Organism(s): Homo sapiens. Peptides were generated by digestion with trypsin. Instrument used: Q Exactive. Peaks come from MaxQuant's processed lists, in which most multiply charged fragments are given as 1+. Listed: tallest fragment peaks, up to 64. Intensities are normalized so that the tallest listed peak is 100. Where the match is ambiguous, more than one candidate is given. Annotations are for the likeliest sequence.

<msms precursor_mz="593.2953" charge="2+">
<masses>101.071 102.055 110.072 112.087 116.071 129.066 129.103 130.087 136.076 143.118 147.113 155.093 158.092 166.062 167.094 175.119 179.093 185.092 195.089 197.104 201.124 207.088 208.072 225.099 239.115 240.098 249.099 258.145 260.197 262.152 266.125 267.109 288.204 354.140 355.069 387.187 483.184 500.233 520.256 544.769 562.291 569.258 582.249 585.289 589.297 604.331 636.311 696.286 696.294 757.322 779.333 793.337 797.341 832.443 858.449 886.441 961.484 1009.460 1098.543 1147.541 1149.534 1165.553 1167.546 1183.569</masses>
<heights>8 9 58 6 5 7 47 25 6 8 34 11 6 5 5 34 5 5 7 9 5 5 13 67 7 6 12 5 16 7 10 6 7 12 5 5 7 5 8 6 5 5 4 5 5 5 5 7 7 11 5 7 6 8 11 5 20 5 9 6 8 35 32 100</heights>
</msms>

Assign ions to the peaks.
147.113 y1 +K; 260.197 y2 +L; 604.331 y5 +NTE; 832.443 y7 +EV; 961.484 y8 +E; 1098.543 y9 +H; 225.099 b2 +SH; 354.140 b3 +E; 483.184 b4 +E; 582.249 b5 +V; 696.294 b6 +N; 797.341 b7 +T; 129.103 y1-H2O; 130.087 y1-NH3; 207.088 b2-H2O; 779.333 b7-H2O; 197.104 a2; 102.055 E immonium; 110.072 H immonium

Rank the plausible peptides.
SHEEVNTELK
ID confidence: 90%

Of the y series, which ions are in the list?
y1, y2, y5, y7, y8 and y9.